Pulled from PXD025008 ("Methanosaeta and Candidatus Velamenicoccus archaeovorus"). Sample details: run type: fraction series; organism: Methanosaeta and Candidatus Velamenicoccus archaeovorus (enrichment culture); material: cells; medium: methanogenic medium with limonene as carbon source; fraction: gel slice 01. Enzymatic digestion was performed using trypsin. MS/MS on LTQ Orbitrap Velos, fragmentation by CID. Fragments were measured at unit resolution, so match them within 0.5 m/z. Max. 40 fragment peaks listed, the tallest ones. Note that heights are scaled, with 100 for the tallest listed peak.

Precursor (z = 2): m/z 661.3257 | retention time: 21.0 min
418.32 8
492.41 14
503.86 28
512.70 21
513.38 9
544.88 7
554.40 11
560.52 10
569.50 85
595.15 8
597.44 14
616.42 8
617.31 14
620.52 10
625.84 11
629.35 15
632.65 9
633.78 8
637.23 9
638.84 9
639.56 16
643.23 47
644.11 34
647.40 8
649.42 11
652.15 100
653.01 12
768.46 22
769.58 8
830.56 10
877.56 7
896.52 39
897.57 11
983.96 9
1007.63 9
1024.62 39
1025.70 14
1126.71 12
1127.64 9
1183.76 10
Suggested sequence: ALIQQEM(+15.99)STER
Assignment confidence: firm, 99%
Formula: C53H92N16O21S; Monoisotopic mass: 1320.6344 Da; Error: +1.9 ppm; Intensity explained: 51%; Bond coverage: 6 of 10; Measured neutral mass: 1320.637 Da
Explained peaks: {"y(4)": 492.41, "b(5)": 554.40, "y(9)-18^2+": 560.52, "y(9)^2+": 569.50, "y(10)^2+": 625.84, "precursor-18^2+": 652.15, "y(6)": 768.46, "y(6) isotope": 769.58, "b(7)": 830.56, "y(7)": 896.52, "y(7) isotope": 897.57, "y(8)": 1024.62, "y(8) isotope": 1025.70}